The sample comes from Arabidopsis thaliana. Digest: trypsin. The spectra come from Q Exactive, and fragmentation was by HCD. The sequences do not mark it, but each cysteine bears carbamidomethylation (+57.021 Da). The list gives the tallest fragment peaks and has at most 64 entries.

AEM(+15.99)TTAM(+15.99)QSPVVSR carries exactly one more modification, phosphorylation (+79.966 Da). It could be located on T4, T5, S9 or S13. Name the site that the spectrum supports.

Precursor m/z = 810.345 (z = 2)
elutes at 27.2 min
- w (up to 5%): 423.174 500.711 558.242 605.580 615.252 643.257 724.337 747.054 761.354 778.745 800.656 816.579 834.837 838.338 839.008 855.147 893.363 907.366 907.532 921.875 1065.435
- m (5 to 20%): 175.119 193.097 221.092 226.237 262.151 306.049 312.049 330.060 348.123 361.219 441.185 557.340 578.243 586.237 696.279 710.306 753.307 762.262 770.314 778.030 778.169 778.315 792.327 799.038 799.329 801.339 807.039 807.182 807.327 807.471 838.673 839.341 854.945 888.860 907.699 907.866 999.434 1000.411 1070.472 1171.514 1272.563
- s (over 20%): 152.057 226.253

The fragment evidence, y6 at 724.337, y8 at 999.434 and y9 at 1070.472, agrees with S9 but not with T5. Judged by y2 at 262.151, y3 at 361.219 and y5 at 557.340, the fit is to S9 and not to S13. Putting the modification on S9 matches y8 at 999.434, y9 at 1070.472 and y10 at 1171.514; putting it on T4 does not. S9 is the modified position, so the peptide reads AEM(+15.99)TTAM(+15.99)QS(+79.97)PVVSR.

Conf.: 99%
Fragment annotation: 262.15 [y2], 557.34 [y5], 1070.47 [y9], 801.34 [parent-18^2], 1171.51 [y10], 999.43 [y8], 361.22 [y3], 1272.56 [y11], 710.31 [y12^2], 348.12 [b3], 175.12 [y1], 724.34 [y6], 761.35 [parent-98^2]